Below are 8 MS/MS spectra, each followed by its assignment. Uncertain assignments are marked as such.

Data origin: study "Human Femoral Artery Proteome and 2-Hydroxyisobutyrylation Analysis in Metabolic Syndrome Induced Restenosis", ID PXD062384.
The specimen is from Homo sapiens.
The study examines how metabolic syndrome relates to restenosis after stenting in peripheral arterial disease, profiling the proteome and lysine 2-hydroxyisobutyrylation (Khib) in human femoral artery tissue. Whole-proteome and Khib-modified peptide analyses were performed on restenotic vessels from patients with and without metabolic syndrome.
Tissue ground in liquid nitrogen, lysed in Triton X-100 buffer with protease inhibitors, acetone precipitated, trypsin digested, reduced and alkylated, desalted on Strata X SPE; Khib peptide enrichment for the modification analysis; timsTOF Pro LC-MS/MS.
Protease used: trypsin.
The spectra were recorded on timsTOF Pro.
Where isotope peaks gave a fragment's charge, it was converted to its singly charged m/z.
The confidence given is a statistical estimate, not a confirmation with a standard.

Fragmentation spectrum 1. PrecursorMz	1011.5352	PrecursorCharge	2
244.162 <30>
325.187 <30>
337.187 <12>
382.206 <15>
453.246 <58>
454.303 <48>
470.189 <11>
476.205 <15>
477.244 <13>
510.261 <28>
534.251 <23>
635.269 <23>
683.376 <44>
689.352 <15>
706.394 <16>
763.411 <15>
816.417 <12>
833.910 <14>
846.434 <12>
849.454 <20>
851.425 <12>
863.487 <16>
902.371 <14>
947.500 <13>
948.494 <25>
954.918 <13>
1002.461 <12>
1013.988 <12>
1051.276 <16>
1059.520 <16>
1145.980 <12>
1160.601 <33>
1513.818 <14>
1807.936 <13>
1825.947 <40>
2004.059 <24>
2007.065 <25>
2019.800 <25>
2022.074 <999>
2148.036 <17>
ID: PVQQGPVGVNVTYGGDPIPK, 99%
Modifications: none
Theoretical neutral mass: 2021.0582 Da
Mass error: -1.2 ppm
Explained intensity: 79%
Order taken from the database: P1-V2, P6-V7, N10-V11, G14-D16, P17-I18, P19-K20
Assignments:
244.162 <30> [y2]
325.187 <30> [b3]
337.187 <12> [?]
382.206 <15> [internal QGPV]
453.246 <58> [b4]
454.303 <48> [y4]
470.189 <11> [?]
476.205 <15> [?]
477.244 <13> [?]
510.261 <28> [b5]
534.251 <23> [?]
635.269 <23> [?]
683.376 <44> [y7]
689.352 <15> [b7-NH3]
706.394 <16> [b7]
763.411 <15> [b8]
816.417 <12> [?]
833.910 <14> [?]
846.434 <12> [y8]
849.454 <20> [y17++]
851.425 <12> [?]
863.487 <16> [?]
902.371 <14> [?]
947.500 <13> [y9]
948.494 <25> [?]
954.918 <13> [?]
1002.461 <12> [?]
1013.988 <12> [?]
1051.276 <16> [?]
1059.520 <16> [?]
1145.980 <12> [?]
1160.601 <33> [y11]
1513.818 <14> [?]
1807.936 <13> [y18-H2O]
1825.947 <40> [y18]
2004.059 <24> [?]
2007.065 <25> [?]
2019.800 <25> [?]
2022.074 <999> [parent]
2148.036 <17> [?]

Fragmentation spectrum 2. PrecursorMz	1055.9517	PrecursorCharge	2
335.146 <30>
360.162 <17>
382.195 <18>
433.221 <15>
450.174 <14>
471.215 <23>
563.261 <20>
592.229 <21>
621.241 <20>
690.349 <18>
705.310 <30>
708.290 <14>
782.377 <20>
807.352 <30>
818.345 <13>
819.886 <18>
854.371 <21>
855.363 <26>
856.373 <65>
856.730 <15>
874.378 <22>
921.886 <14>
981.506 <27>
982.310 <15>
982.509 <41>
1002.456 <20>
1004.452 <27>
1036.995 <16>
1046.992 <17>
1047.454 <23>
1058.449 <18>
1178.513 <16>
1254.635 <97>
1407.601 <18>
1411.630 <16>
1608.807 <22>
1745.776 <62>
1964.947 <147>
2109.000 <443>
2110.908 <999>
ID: SYDPELTESSGSASHIDC[Carbamidomethyl]R, 85%
Modifications: carbamidomethylation on C18
Theoretical neutral mass: 2109.8909 Da
Mass error: -1.0 ppm
Explained intensity: 49%
Order taken from the database: S1-D3, P4-E5, T7-S10, G11-H15, C18-R19
Assignments:
335.146 <30> [y2]
360.162 <17> [?]
382.195 <18> [?]
433.221 <15> [?]
450.174 <14> [y3]
471.215 <23> [?]
563.261 <20> [y4]
592.229 <21> [b5]
621.241 <20> [?]
690.349 <18> [?]
705.310 <30> [b6]
708.290 <14> [?]
782.377 <20> [?]
807.352 <30> [?]
818.345 <13> [?]
819.886 <18> [?]
854.371 <21> [?]
855.363 <26> [?]
856.373 <65> [?]
856.730 <15> [?]
874.378 <22> [?]
921.886 <14> [y17-H2O++]
981.506 <27> [?]
982.310 <15> [?]
982.509 <41> [?]
1002.456 <20> [y9]
1004.452 <27> [?]
1036.995 <16> [?]
1046.992 <17> [?]
1047.454 <23> [parent-NH3++]
1058.449 <18> [?]
1178.513 <16> [?]
1254.635 <97> [?]
1407.601 <18> [?]
1411.630 <16> [?]
1608.807 <22> [?]
1745.776 <62> [y16]
1964.947 <147> [?]
2109.000 <443> [?]
2110.908 <999> [parent]

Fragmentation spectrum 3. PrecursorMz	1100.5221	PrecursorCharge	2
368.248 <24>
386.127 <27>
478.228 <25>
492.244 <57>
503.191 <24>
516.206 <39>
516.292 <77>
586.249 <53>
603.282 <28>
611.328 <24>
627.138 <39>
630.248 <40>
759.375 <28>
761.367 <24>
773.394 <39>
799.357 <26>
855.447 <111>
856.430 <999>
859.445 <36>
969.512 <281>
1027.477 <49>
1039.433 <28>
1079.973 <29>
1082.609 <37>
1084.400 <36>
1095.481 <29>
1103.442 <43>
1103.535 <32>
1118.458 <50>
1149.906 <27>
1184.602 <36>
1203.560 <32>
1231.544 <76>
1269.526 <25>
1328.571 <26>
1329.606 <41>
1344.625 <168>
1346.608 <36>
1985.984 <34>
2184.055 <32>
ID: NTNDANSC[Carbamidomethyl]QIIIPQN[Deamidated]QVNR, 70%; alternatively NTNDANSC[Carbamidomethyl]QIIIPQ[Deamidated]NQVNR, 15%
Positional isomers that this scan does not fully resolve.
Assignments (top candidate):
368.248 <24> [?]
386.127 <27> [?]
478.228 <25> [?]
492.244 <57> [?]
503.191 <24> [?]
516.206 <39> [b5]
516.292 <77> [y4]
586.249 <53> [?]
603.282 <28> [?]
611.328 <24> [?]
627.138 <39> [?]
630.248 <40> [b6]
759.375 <28> [y6]
761.367 <24> [?]
773.394 <39> [?]
799.357 <26> [?]
855.447 <111> [?]
856.430 <999> [y7]
859.445 <36> [?]
969.512 <281> [y8]
1027.477 <49> [?]
1039.433 <28> [?]
1079.973 <29> [?]
1082.609 <37> [y9]
1084.400 <36> [?]
1095.481 <29> [?]
1103.442 <43> [?]
1103.535 <32> [?]
1118.458 <50> [b10]
1149.906 <27> [?]
1184.602 <36> [?]
1203.560 <32> [?]
1231.544 <76> [b11]
1269.526 <25> [?]
1328.571 <26> [?]
1329.606 <41> [?]
1344.625 <168> [b12]
1346.608 <36> [?]
1985.984 <34> [?]
2184.055 <32> [?]

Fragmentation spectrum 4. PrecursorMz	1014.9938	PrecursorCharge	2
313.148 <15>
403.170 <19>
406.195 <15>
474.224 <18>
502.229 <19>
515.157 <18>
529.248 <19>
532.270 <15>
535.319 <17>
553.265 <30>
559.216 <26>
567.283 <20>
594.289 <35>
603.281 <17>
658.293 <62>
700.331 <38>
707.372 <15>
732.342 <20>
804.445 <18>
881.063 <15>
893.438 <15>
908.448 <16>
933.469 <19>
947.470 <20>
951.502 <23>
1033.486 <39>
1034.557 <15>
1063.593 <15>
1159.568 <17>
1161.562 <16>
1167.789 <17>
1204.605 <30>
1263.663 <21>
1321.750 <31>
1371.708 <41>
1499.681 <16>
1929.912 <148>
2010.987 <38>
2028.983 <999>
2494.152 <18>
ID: VPATC[Carbamidomethyl]EPIQSVFFFSGDK, 90%
Modifications: carbamidomethylation on C5
Theoretical neutral mass: 2027.9663 Da
Mass error: +3.3 ppm
Explained intensity: 68%
Order taken from the database: P2-C5, P7-I8, Q9-F12, S15-K18
Assignments:
313.148 <15> [?]
403.170 <19> [?]
406.195 <15> [y4]
474.224 <18> [?]
502.229 <19> [?]
515.157 <18> [?]
529.248 <19> [b5]
532.270 <15> [?]
535.319 <17> [?]
553.265 <30> [y5]
559.216 <26> [?]
567.283 <20> [?]
594.289 <35> [?]
603.281 <17> [?]
658.293 <62> [b6]
700.331 <38> [y6]
707.372 <15> [?]
732.342 <20> [?]
804.445 <18> [?]
881.063 <15> [?]
893.438 <15> [?]
908.448 <16> [?]
933.469 <19> [?]
947.470 <20> [?]
951.502 <23> [?]
1033.486 <39> [?]
1034.557 <15> [?]
1063.593 <15> [?]
1159.568 <17> [?]
1161.562 <16> [y10]
1167.789 <17> [?]
1204.605 <30> [?]
1263.663 <21> [?]
1321.750 <31> [?]
1371.708 <41> [y12]
1499.681 <16> [?]
1929.912 <148> [y17]
2010.987 <38> [?]
2028.983 <999> [parent]
2494.152 <18> [?]

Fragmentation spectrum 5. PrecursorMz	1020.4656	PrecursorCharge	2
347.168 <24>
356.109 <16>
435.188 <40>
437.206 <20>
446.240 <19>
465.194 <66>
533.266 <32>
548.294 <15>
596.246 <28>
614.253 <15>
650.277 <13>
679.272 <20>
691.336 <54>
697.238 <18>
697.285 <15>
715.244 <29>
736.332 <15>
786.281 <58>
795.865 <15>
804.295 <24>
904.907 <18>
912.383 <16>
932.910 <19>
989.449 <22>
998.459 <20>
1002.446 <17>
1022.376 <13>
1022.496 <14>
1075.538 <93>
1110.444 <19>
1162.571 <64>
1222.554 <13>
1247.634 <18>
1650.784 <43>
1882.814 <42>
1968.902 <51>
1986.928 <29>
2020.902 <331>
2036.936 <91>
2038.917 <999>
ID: C[Carbamidomethyl]DIQMTQSPSSLSASVGDR isolated at M+1, 90%
Modifications: carbamidomethylation on C1
Theoretical neutral mass: 2037.9096 Da
Explained intensity: 54%
Order taken from the database: C1-I3, Q4-Q7, P9-L12, S13-A14, G17-R19
Assignments:
347.168 <24> [y3]
356.109 <16> [?]
435.188 <40> [?]
437.206 <20> [?]
446.240 <19> [y4]
465.194 <66> [?]
533.266 <32> [y5]
548.294 <15> [?]
596.246 <28> [?]
614.253 <15> [?]
650.277 <13> [?]
679.272 <20> [?]
691.336 <54> [y7]
697.238 <18> [?]
697.285 <15> [?]
715.244 <29> [?]
736.332 <15> [?]
786.281 <58> [?]
795.865 <15> [?]
804.295 <24> [?]
904.907 <18> [?]
912.383 <16> [?]
932.910 <19> [?]
989.449 <22> [?]
998.459 <20> [?]
1002.446 <17> [?]
1022.376 <13> [?]
1022.496 <14> [?]
1075.538 <93> [y11]
1110.444 <19> [?]
1162.571 <64> [y12]
1222.554 <13> [?]
1247.634 <18> [?]
1650.784 <43> [y16]
1882.814 <42> [?]
1968.902 <51> [?]
1986.928 <29> [?]
2020.902 <331> [?]
2036.936 <91> [?]
2038.917 <999> [parent]

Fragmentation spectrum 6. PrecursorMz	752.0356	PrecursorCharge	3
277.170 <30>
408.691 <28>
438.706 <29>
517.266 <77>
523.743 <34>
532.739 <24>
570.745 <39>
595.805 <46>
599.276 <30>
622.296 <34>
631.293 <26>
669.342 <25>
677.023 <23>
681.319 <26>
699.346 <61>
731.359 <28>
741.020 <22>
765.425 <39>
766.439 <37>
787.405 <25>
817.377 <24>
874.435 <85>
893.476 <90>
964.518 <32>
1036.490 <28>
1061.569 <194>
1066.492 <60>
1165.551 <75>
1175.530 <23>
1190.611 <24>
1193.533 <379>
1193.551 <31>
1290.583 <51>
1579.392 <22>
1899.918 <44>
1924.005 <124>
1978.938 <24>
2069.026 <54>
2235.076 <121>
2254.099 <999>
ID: GQGLHEGHTFEPAEFIIDTR, 90%
Modifications: none
Theoretical neutral mass: 2253.0814 Da
Mass error: +1.6 ppm
Explained intensity: 66%
Order taken from the database: G1-Q2, G3-E6, G7-H8, E14-D18, T19-R20
Assignments:
277.170 <30> [?]
408.691 <28> [b8++]
438.706 <29> [?]
517.266 <77> [?]
523.743 <34> [b10-H2O++]
532.739 <24> [b10++]
570.745 <39> [?]
595.805 <46> [y10++]
599.276 <30> [?]
622.296 <34> [b6]
631.293 <26> [?]
669.342 <25> [y11++]
677.023 <23> [?]
681.319 <26> [b13++]
699.346 <61> [?]
731.359 <28> [?]
741.020 <22> [?]
765.425 <39> [?]
766.439 <37> [?]
787.405 <25> [?]
817.377 <24> [?]
874.435 <85> [?]
893.476 <90> [y7]
964.518 <32> [y8]
1036.490 <28> [?]
1061.569 <194> [y9]
1066.492 <60> [?]
1165.551 <75> [?]
1175.530 <23> [b11-H2O]
1190.611 <24> [y10]
1193.533 <379> [b11]
1193.551 <31> [?]
1290.583 <51> [b12]
1579.392 <22> [?]
1899.918 <44> [?]
1924.005 <124> [?]
1978.938 <24> [b18]
2069.026 <54> [y18]
2235.076 <121> [?]
2254.099 <999> [parent]

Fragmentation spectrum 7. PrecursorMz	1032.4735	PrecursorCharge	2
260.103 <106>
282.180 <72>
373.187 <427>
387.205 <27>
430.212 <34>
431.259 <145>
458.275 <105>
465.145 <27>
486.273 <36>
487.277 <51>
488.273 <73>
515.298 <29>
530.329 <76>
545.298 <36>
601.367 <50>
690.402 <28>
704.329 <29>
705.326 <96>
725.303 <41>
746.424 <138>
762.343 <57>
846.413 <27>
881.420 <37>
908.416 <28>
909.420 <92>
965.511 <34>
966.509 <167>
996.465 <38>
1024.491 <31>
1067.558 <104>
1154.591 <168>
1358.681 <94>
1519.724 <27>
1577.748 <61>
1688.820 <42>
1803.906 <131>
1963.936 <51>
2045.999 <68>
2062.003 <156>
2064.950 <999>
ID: C[Cysteinyl]LELFTELAEDKENYK, 40%
Assignments:
260.103 <106> [?]
282.180 <72> [?]
373.187 <427> [?]
387.205 <27> [?]
430.212 <34> [?]
431.259 <145> [?]
458.275 <105> [?]
465.145 <27> [b3]
486.273 <36> [?]
487.277 <51> [?]
488.273 <73> [?]
515.298 <29> [?]
530.329 <76> [?]
545.298 <36> [?]
601.367 <50> [?]
690.402 <28> [?]
704.329 <29> [?]
705.326 <96> [?]
725.303 <41> [b5]
746.424 <138> [?]
762.343 <57> [?]
846.413 <27> [?]
881.420 <37> [?]
908.416 <28> [y7-NH3]
909.420 <92> [?]
965.511 <34> [?]
966.509 <167> [?]
996.465 <38> [y8]
1024.491 <31> [?]
1067.558 <104> [?]
1154.591 <168> [?]
1358.681 <94> [?]
1519.724 <27> [?]
1577.748 <61> [?]
1688.820 <42> [?]
1803.906 <131> [?]
1963.936 <51> [?]
2045.999 <68> [?]
2062.003 <156> [?]
2064.950 <999> [?]

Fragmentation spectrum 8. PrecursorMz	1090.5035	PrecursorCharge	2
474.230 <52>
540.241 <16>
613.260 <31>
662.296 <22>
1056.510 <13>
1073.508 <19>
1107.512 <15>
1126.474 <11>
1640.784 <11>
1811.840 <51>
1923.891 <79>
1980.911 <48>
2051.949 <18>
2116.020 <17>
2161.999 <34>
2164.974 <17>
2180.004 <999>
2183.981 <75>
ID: GAAGP[Oxidation]P[Oxidation]GPP[Oxidation]GAAGTP[Oxidation]GLQGMP[Oxidation]GER, 35%
Assignments:
474.230 <52> [y4]
540.241 <16> [b7]
613.260 <31> [?]
662.296 <22> [y6]
1056.510 <13> [?]
1073.508 <19> [y10]
1107.512 <15> [b14]
1126.474 <11> [?]
1640.784 <11> [y17]
1811.840 <51> [?]
1923.891 <79> [y20]
1980.911 <48> [y21]
2051.949 <18> [y22]
2116.020 <17> [?]
2161.999 <34> [?]
2164.974 <17> [?]
2180.004 <999> [parent]
2183.981 <75> [?]